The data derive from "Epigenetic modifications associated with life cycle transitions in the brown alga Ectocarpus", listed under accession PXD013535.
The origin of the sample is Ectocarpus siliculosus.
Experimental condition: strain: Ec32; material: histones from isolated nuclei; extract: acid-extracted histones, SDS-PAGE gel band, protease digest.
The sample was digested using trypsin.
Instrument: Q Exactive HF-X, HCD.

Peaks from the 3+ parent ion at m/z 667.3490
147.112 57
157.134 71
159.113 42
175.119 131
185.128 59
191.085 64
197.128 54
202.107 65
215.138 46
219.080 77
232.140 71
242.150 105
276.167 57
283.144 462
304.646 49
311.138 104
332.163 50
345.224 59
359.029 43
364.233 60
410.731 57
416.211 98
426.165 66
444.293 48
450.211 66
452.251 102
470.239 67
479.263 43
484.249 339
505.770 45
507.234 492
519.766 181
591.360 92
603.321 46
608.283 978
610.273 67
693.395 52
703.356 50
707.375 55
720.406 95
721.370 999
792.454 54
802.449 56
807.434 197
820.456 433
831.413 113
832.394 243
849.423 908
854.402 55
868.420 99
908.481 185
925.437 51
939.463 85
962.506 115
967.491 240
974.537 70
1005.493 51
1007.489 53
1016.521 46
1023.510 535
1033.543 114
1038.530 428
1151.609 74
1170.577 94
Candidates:
- LLHDELVM(ox)ALQLTGC(pam)TR - good
Modifications: oxidation on M8 and propionamide on C15
Monoisotopic mass: 1999.0231 Da
Matched intensity: 69%
Backbone bonds with an ion: 12 of 16
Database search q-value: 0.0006
Protein match: Glycolate Oxidase (GOX, D8LDI6)
Residues: 359-375
Taxon: Ectocarpus siliculosus
Measured neutral mass: 1999.025 Da
Fragment assignments: 157.13 AL-CO internal, 175.12 y(1), 185.13 AL internal, 191.09 M(ox)A-CO internal, 197.13 LT-H2O internal, 215.14 LT internal, 219.08 M(ox)A internal, 242.15 LQ internal, 276.17 y(2), 304.65 y(5) 2+, 332.16 M(ox)AL internal, 364.23 b(3), 410.73 b(7) 2+, 416.21 y(7)-H2O 2+, 450.21 y(3), 479.26 b(4), 484.25 b(8) 2+, 507.23 y(4), 519.77 b(9) 2+, 608.28 y(5), 703.36 y(6)-H2O, 721.37 y(6), 802.45 b(7)-H2O, 820.46 b(7), 831.41 y(7)-H2O, 832.39 y(7)-NH3, 849.42 y(7), 962.51 y(8), 967.49 b(8), 1016.52 y(9)-NH3, 1033.54 y(9), 1038.53 b(9), 1151.61 b(10)